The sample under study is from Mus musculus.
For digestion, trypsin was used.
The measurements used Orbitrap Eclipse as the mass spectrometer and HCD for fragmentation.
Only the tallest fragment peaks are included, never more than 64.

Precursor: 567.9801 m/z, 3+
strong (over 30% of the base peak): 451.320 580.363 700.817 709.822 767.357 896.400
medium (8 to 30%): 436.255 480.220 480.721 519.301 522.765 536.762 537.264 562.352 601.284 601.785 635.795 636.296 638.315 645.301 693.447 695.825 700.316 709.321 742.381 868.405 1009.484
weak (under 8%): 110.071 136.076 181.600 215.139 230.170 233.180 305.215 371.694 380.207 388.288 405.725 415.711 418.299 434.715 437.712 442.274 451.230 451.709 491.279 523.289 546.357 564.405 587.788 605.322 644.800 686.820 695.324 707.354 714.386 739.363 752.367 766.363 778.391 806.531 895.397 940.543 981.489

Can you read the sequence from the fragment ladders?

The precursor, m/z 567.9801 with charge state 3+, has neutral mass 1700.918 Da.

y ions, from the C-terminus, starting at water plus a proton (19.018):
y1 451.320: +432.302 = K(+304.21)
y2 580.363: +129.043 = E
y3 693.447: +113.084 = L/I
y4 806.531: +113.084 = L/I
End of the y ladder to MH+: 895.39 = residues not identified by this step

b-ion ladder, read starting at the N-terminus, from a single proton (1.007):
b1 436.255: +435.248 = M with the terminal +304.21
b2 523.289: +87.034 = S
b3 638.315: +115.026 = D
b4 767.357: +129.042 = E
b5 896.400: +129.043 = E
b6 1009.484: +113.084 = L/I
From the last b ion to the whole peptide (MH+ - H2O): 674.43 = residues not identified by this step

The peptide comes out as (+304.21)-MSDEEILEK(+304.21), calculated mass 1700.915 Da. These steps cannot tell L from I.

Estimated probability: 0.99
Annotated peaks: cleaved tag (305.22), b1+ (436.26), y1+ (451.32), b2+ (523.29), y2-H2O+ (562.35), y2+ (580.36), b3+ (638.32), y3+ (693.45), a4+ (739.36), b4+ (767.36), y4+ (806.53), a5+ (868.41), b5+ (896.40), a6+ (981.49), b6+ (1009.48)